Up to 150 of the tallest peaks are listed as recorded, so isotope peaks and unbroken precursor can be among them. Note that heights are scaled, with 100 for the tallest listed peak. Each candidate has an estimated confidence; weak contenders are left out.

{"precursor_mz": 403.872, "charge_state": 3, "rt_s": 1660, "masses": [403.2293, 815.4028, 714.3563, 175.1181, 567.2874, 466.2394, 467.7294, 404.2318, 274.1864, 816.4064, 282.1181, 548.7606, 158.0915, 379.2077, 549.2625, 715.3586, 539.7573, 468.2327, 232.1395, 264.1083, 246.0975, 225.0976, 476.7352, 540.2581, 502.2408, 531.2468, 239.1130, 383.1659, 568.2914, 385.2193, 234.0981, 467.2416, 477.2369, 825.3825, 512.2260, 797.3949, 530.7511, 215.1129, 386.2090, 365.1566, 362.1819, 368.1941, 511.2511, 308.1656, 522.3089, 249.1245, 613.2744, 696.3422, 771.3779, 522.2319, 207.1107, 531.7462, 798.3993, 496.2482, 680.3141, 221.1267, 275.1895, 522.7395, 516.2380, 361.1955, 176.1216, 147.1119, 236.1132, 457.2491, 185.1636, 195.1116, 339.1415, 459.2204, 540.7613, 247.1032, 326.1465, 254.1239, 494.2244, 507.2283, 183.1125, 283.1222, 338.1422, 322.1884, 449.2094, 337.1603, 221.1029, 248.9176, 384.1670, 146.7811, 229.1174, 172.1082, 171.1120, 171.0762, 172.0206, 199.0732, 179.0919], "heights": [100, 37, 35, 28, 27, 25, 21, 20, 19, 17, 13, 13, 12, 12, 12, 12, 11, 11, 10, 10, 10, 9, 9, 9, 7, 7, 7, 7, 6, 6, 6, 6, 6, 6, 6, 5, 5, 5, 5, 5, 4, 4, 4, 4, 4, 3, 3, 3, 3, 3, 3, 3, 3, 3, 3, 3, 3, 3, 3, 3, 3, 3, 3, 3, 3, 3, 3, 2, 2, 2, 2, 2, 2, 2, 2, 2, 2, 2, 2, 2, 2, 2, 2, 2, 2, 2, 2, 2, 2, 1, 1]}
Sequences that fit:
#1 IGSHTFTSFGR, 0.99
PTMs: none
Molecular formula: C54H80N16O16
Monoisotopic mass: 1208.5938 Da
Share of listed intensity explained: 59%
Cleavages seen: 10 of 10
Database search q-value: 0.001
Precursor neutral mass: 1208.594 Da
Termini: one end was not made by the enzyme
Order not shown by the fragments: none
Annotated peaks: 175.1181 is y1 | 232.1395 is y2 | 379.2077 is y3 | 466.2394 is y4 | 567.2874 is y5 | 714.3563 is y6 | 815.4028 is y7 | 476.7352 is y8++ | 548.7606 is y10++ | 171.1120 is b2 | 496.2482 is b5 | 158.0915 is y1-NH3 | 215.1129 is y2-NH3 | 361.1955 is y3-H2O | 362.1819 is y3-NH3 | 449.2094 is y4-NH3 | 696.3422 is y6-H2O | 797.3949 is y7-H2O | 467.7294 is y8-H2O++ | 539.7573 is y10-H2O++ | 221.1029 is int(HT-H2O) | 221.1267 is int(TF-CO) | 225.0976 is int(SH) | 239.1130 is int(HT) | 249.1245 is int(TF) | 264.1083 is int(GSH-H2O) | 282.1181 is int(GSH) | 326.1465 is int(SHT) | 383.1659 is int(GSHT) | 176.1216 is y1 isotope | 283.1222 is int(GSH) isotope | 384.1670 is int(GSHT) isotope | 467.2416 is y4 isotope | 468.2327 is y8-H2O++ isotope | 477.2369 is y8++ isotope | 540.2581 is y10-H2O++ isotope | 540.7613 is y10-H2O++ 2nd isotope | 549.2625 is y10++ isotope | 568.2914 is y5 isotope | 715.3586 is y6 isotope | 798.3993 is y7-H2O isotope | 816.4064 is y7 isotope

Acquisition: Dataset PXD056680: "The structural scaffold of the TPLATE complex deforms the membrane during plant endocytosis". Sample origin: Arabidopsis thaliana. Proteins were cut into peptides with trypsin.